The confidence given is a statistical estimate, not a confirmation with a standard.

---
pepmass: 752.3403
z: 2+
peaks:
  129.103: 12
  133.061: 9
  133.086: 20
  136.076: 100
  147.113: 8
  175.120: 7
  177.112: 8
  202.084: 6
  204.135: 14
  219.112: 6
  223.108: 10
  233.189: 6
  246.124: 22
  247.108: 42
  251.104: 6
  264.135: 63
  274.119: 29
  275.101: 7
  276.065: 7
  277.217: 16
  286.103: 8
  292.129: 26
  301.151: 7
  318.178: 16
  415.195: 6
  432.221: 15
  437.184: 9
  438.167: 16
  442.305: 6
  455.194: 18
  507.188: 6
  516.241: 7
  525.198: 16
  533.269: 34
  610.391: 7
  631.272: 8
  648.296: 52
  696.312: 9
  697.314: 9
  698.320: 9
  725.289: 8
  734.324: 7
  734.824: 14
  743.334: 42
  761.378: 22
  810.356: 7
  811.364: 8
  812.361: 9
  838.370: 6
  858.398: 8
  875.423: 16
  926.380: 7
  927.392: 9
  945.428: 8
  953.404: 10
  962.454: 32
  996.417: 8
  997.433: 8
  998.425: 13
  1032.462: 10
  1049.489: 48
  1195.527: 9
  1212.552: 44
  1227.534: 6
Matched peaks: 147.113 y1, 204.135 y2, 318.178 y3, 432.221 y4, 533.269 y5, 648.296 y6, 761.378 y7, 875.423 y8, 962.454 y9, 1049.489 y10, 1212.552 y11, 292.129 b2, 455.194 b3, 129.103 y1-18, 301.151 y3-17, 415.195 y4-17, 516.241 y5-17, 631.272 y6-17, 858.398 y8-17, 945.428 y9-17, 1032.462 y10-17, 1195.527 y11-17, 274.119 b2-18, 275.101 b2-17, 437.184 b3-18, 438.167 b3-17, 525.198 b4-17, 725.289 b6-18, 838.370 b7-18, 953.404 b8-18, 264.135 a2, 743.334 precursor-18(2+), 202.084 SN internal, 223.108 YS-28 internal, 251.104 YS internal, 136.076 imm(Y)
Best candidate: QYYSSNIDTNNGK - secure
Mods: none | Error: +1.5 ppm | Cleavages seen: 11 of 12 | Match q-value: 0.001 | Species: Drosophila melanogaster | Order not fixed by the main ion series: Q1-Y2

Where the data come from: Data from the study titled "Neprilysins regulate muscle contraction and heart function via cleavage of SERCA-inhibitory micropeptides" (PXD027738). Sample from Drosophila melanogaster. Larval homogenates in DDM lysis buffer; anti-GFP MicroBead pull-down; on-column reduction, alkylation and trypsin/LysC digestion; nano-RP C18 LC, 60 min gradient; Q Exactive Plus Orbitrap with HCD; label-free quantification. Conditions of this sample: material: third instar larvae; genotype: mef2-Gal4 > UAS-Nep4A::roGFP (muscle overexpression of GFP-tagged Nep4); treatment: bait: Nep4A::roGFP; extract: anti-GFP pull-down, on-bead tryptic digest. Protein digestion was performed with trypsin.